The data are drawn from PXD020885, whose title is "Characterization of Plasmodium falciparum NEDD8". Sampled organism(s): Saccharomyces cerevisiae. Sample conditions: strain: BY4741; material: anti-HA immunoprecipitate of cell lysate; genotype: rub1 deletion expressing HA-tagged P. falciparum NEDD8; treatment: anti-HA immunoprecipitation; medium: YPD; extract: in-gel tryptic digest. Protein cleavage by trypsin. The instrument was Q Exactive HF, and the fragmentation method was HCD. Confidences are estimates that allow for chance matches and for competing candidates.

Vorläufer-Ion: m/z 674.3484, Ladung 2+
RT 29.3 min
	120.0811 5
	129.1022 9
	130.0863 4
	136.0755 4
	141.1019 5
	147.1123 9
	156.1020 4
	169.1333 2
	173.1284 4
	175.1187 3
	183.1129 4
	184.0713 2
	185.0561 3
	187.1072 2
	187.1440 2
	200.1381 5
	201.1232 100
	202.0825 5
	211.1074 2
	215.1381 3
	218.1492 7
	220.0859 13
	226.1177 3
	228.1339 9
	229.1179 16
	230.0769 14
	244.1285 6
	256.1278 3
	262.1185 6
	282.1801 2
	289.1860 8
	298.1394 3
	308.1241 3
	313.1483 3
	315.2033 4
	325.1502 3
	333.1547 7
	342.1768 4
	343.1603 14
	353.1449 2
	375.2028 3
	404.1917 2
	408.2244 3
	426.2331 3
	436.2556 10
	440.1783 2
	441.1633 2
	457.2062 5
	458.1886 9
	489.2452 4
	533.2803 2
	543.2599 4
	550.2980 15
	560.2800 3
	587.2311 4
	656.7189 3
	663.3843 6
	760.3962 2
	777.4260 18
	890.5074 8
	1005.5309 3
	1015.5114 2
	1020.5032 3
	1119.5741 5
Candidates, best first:
#1 DINDININFAAK, confident, 99%
PTMs: none
Formula: C59H94N16O20
Calculated monoisotopic mass: 1346.6830 Da
Precursor error: -0.6 ppm
Explained intensity: 75%
Backbone bonds with an ion: 10 of 11
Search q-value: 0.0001
From protein: F-box protein DAS1 (DAS1, P47005)
Interpreted peaks:
147.1123 y1
218.1492 y2
289.1860 y3
436.2556 y4
550.2980 y5
663.3843 y6
777.4260 y7
890.5074 y8
1005.5309 y9
1119.5741 y10
229.1179 b2
343.1603 b3
458.1886 b4
129.1022 y1-H2O
130.0863 y1-NH3
200.1381 y2-H2O
760.3962 y7-NH3
211.1074 b2-H2O
325.1502 b3-H2O
440.1783 b4-H2O
441.1633 b4-NH3
201.1232 a2
202.0825 internal ND-CO
228.1339 internal IN
230.0769 internal ND
262.1185 internal NF
333.1547 internal NFA
342.1768 internal NIN
375.2028 internal INF
404.1917 internal NFAA
457.2062 internal NDIN
489.2452 internal NINF
120.0811 imm F